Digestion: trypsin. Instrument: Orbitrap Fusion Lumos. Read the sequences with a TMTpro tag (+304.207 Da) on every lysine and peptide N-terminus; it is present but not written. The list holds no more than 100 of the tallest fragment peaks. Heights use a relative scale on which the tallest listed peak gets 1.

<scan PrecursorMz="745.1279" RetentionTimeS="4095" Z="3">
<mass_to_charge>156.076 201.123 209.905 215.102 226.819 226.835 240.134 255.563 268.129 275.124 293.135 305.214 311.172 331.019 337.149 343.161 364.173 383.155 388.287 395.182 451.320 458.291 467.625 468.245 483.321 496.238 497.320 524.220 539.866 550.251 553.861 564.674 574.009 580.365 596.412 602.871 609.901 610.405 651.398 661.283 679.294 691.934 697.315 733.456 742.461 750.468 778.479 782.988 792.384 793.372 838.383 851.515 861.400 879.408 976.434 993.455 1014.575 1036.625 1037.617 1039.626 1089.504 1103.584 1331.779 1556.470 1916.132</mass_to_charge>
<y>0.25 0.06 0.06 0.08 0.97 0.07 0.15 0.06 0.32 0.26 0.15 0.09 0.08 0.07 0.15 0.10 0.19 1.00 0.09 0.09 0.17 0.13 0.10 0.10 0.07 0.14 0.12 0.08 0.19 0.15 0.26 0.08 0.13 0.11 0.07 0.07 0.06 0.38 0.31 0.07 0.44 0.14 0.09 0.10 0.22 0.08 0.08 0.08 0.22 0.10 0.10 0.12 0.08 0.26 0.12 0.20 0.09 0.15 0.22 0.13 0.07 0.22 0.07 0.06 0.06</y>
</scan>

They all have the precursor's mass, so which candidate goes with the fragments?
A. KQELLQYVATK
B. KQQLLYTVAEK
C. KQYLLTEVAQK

B (KQQLLYTVAEK).

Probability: 99%
Ions assigned:
b5^2+ 610.405
y3 651.398
b4^2+ 553.861
b7^2+ 742.461
y1 451.320
b6^2+ 691.934
b3^2+ 497.320
y5 851.515
y2 580.365
cleaved tag 305.214
y6 1014.575
y4 750.468
b8-H2O^2+ 782.988